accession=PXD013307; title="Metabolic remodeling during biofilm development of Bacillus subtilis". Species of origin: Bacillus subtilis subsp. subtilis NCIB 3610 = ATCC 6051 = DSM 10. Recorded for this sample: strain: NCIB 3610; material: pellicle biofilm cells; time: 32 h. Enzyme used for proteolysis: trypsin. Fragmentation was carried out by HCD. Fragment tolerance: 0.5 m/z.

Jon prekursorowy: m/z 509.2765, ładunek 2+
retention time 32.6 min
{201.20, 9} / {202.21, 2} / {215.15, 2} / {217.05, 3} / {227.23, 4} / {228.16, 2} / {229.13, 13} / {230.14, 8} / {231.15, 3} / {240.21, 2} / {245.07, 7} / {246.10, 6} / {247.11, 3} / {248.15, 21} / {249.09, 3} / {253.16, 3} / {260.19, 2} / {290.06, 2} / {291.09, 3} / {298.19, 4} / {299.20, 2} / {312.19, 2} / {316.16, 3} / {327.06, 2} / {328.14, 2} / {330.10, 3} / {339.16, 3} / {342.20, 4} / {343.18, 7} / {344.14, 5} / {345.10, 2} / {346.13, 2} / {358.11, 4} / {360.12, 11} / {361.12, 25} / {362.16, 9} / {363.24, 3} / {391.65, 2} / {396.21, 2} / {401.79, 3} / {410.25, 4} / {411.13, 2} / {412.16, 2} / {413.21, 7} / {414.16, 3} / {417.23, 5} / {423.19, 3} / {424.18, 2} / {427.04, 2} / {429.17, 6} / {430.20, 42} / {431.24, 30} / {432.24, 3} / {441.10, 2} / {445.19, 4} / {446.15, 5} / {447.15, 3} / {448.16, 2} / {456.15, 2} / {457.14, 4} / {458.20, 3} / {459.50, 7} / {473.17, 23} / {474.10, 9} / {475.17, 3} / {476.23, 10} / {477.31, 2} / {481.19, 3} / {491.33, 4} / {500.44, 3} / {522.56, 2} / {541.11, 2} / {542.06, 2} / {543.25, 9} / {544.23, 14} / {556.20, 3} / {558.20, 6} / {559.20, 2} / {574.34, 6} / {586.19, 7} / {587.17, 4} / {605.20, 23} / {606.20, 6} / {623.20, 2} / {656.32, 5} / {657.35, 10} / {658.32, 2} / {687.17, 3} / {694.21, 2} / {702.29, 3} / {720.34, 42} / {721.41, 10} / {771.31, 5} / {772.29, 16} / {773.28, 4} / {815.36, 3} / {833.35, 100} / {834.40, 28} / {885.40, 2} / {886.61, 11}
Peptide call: AILDEDITK
Match confidence: 0.99
Could also be: none found
Mods: none
Molecular formula: C44H76N10O17
Error: -0.5 ppm
Backbone bonds with an ion: 6 of 8
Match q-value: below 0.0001
From protein: Stage II sporulation protein B (spoIIB, P37575)
Position in protein: 273-281
Fragment matches: 248.15 (y2), 361.12 (y3), 476.23 (y4), 605.20 (y5), 720.34 (y6), 833.35 (y7), 298.19 (b3), 413.21 (b4), 657.35 (b6), 343.18 (y3-H2O), 702.29 (y6-H2O), 815.36 (y7-H2O), 477.31 (y4 13C), 606.20 (y5 13C), 658.32 (b6 13C), 721.41 (y6 13C), 834.40 (y7 13C)